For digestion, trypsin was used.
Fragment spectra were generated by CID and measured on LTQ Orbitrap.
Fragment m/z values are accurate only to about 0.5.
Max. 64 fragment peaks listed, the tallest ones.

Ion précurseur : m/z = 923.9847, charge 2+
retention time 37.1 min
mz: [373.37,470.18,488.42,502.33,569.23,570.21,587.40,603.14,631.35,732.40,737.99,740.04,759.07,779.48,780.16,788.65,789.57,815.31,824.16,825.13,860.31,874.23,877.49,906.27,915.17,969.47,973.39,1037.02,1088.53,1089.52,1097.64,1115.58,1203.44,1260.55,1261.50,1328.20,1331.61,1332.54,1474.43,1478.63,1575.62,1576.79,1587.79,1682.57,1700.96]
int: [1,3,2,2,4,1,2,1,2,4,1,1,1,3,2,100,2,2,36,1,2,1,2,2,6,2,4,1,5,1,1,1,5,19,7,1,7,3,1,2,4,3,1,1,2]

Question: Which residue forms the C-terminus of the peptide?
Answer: Lysine, i.e. K.

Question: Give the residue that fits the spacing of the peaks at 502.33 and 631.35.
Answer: A residue mass of 129.04, that of glutamate (E), matches the observed gap of 129.02.

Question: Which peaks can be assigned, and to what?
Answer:
* 502.33 = y4
* 631.35 = y5
* 732.40 = y6
* 860.31 = y7
* 973.39 = y8
* 1088.53 = y9
* 1203.44 = y10
* 1260.55 = y11
* 1331.61 = y12
* 1575.62 = y14
* 788.65 = y14^2
* 824.16 = y15^2
* 779.48 = y14-H2O^2
* 569.23 = b6-H2O
* 915.17 = precursor-H2O^2
* 570.21 = b6-H2O iso1
* 1089.52 = y9 iso1
* 1261.50 = y11 iso1
* 1332.54 = y12 iso1
* 1576.79 = y14 iso1

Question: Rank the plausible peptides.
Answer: VTAPFAGDDLQTEELLK, probability 99%

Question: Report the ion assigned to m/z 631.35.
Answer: The ion y5 accounts for m/z 631.35: the last 5 residues (EELLK), charge 1+.

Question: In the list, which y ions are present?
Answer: y4, y5, y6, y7, y8, y9, y10, y11, y12, y14 and y15.

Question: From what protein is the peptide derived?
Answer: Iron chelatin ABC transporter, substrate binding protein (fecB, F9UNL3), residues 104 to 120.

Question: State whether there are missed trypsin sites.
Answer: Zero missed sites.